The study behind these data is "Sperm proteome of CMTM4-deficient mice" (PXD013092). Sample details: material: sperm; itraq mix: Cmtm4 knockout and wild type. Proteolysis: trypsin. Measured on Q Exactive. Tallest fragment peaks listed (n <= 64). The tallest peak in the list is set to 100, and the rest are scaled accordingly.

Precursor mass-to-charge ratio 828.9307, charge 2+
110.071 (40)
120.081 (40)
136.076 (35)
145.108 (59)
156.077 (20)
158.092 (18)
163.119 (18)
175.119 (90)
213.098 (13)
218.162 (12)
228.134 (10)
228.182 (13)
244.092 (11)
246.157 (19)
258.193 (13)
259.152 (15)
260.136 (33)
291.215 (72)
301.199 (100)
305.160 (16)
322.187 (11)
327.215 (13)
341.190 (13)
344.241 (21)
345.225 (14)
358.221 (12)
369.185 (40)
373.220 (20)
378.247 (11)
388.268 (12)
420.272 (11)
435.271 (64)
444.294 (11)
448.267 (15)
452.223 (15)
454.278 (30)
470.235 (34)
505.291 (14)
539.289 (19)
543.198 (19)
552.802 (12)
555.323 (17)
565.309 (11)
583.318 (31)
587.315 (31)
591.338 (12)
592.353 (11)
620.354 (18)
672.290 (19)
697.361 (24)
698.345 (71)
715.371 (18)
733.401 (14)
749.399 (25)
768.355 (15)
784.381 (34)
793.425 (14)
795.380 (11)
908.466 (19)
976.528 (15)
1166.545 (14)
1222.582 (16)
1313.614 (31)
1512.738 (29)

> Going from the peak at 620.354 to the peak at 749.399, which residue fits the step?
Here the gap is 129.045, a match for glutamate (E) with its residue mass of 129.043.

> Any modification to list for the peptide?
Yes, the peptide carries an iTRAQ 4-plex tag on K2.

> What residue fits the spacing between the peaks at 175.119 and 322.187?
gap=147.068; residue=phenylalanine (F); residue mass=147.068

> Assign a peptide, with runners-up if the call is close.
AK[iTRAQ4plex]FEELNMDLFR (firm, 99%)

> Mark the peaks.
175.119 -> y1, 435.271 -> y3, 145.108 -> tag ion, 120.081 -> F immonium, 1313.614 -> y10, 749.399 -> b5, 344.241 -> b2, 908.466 -> y7, 158.092 -> y1-NH3, 620.354 -> b4, 305.160 -> y2-NH3, 1222.582 -> b9, 976.528 -> b7, 793.425 -> y11++, 1166.545 -> y9, 327.215 -> b2-NH3, 795.380 -> y6, 592.353 -> a4, 322.187 -> y2

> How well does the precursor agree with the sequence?
m/z (calc) = 828.9304; error = +0.3 ppm.

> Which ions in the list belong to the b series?
b2, b4, b5, b7 and b9.

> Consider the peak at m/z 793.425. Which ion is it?
The peak at m/z 793.425 is y11++: the last 11 residues (KFEELNMDLFR), charge 2+.